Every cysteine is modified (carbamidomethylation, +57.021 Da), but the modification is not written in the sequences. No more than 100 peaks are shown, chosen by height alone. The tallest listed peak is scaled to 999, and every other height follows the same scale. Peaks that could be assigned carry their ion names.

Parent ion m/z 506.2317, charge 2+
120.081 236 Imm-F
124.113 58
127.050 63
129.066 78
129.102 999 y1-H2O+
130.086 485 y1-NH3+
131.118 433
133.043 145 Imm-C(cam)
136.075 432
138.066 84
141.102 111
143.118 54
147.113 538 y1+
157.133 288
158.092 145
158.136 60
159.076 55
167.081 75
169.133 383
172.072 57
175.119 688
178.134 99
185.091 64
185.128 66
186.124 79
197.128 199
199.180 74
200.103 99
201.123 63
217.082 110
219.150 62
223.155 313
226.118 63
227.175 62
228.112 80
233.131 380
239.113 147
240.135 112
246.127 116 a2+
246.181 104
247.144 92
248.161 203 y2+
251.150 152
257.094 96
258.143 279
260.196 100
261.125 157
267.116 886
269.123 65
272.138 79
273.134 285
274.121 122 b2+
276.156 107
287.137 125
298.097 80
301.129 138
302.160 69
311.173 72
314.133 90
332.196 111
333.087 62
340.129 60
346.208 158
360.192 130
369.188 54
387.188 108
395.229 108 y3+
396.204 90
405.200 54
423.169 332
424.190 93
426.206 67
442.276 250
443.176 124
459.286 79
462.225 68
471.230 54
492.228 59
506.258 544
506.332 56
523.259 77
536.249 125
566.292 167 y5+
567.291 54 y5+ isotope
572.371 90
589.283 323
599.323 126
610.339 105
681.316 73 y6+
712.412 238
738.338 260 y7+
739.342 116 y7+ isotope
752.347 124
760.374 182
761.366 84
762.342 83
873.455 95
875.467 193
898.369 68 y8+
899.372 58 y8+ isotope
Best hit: LCGDGNFTK
Confidence: confident
Chemical formula: C42H66N12O15S
Mass error: -0.3 ppm
Share of listed intensity explained: 23%
Bond coverage: 7 of 8
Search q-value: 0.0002
From protein: dTDP-4-amino-4,6-dideoxygalactose transaminase (rffA, B4F1W4)
Organism: Proteus mirabilis
Neutral mass: 1010.449 Da
Order not fixed by the main ion series: G5-N6
Looks chimeric with: M[Oxidation]LYPSEEK/2 at m/z 506.74, with b2+ 261.13, y2+ 276.16, y3+ 405.20, b3+ 424.19, y4+ 492.23, y5+ 589.28, y6+ 752.35

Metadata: The study's record names Candida albicans and Proteus mirabilis HI4320. Sample conditions: strain: HI4320; medium: KBM cell culture medium; treatment: none (unconditioned medium); time: 5 h. Proteolysis was carried out with trypsin. The peptides were measured on Q Exactive HF.